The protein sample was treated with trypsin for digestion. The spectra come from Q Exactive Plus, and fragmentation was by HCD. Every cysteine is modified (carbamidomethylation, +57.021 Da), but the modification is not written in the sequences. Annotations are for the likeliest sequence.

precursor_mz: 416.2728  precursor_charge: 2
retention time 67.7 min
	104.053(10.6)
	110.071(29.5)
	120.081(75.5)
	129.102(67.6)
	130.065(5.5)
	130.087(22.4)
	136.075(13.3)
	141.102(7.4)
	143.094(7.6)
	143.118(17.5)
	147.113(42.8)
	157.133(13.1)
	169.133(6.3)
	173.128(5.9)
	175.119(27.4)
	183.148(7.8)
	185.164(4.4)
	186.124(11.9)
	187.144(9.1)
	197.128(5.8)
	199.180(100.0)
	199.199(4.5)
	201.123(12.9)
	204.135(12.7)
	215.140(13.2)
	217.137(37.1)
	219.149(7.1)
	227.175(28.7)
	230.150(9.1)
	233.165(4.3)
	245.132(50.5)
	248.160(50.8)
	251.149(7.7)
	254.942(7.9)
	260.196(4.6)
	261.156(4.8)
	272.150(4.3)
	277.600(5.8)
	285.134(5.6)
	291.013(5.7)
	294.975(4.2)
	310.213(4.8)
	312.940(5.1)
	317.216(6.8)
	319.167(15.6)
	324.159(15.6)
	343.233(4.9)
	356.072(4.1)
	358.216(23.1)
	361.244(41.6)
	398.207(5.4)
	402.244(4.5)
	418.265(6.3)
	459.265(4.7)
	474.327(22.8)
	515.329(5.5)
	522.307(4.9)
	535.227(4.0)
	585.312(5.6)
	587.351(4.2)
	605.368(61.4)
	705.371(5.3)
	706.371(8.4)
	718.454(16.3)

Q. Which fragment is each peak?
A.
147.113 y1 +K
248.160 y2 +T
361.244 y3 +L
474.327 y4 +I
605.368 y5 +M
718.454 y6 +L
227.175 b2 +LL
358.216 b3 +M
129.102 y1-H2O
130.087 y1-NH3
230.150 y2-H2O
343.233 y3-H2O
199.180 a2
187.144 int LT-CO
197.128 int LT-H2O
215.140 int LT
217.137 int LM-CO
245.132 int LM
459.265 int MILT
104.053 imm. M

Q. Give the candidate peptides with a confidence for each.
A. LLMILTK (confident)

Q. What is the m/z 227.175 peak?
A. m/z 227.175 = b2; the first 2 residues (LL), charge 1+.

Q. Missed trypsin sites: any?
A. Zero missed sites.